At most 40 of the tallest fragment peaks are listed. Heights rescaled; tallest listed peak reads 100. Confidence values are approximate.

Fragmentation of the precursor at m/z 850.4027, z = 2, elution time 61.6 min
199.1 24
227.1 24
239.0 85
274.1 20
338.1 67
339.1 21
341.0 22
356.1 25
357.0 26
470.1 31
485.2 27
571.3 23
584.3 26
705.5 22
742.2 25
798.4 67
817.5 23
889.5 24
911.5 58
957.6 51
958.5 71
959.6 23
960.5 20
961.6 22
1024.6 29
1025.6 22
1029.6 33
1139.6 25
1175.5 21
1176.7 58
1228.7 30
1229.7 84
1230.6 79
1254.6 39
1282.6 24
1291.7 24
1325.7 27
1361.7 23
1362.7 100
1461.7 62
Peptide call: SDATADDLIDVVEGNR[Label:13C(6)15N(4)] [99%]
Mods: a heavy SILAC label on R16 | Precursor error: -1.6 ppm | Matched intensity: 30% | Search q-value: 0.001 | From protein: Developmentally-regulated GTP-binding protein 1 (DRG1, Q9Y295) | Organism: Homo sapiens | Measured neutral mass: 1698.791 Da
Peak assignments: 356.1 (y(3)); 485.2 (y(4)); 584.3 (y(5)); 798.4 (y(7)); 911.5 (y(8)); 1024.6 (y(9)); 1139.6 (y(10)); 1254.6 (y(11)); 1325.7 (y(12)); 274.1 (b(3)); 338.1 (y(3)-H2O); 357.0 (b(4)-H2O); 1025.6 (y(9) isotope)

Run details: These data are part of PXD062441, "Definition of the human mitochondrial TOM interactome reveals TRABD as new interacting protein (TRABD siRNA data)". The sample was obtained from Homo sapiens. Experimental condition: strain: HEK293 Flp-In T-REx; material: whole cell lysate; medium: SILAC DMEM high glucose with 10% dialyzed FBS; time: 72 h after siRNA transfection; silac mix: TRABD siRNA versus non-targeting siRNA. Protease for the digest: trypsin. Instrument: Orbitrap Ascend, HCD. Fragments were measured at unit resolution, so match them within 0.5 m/z.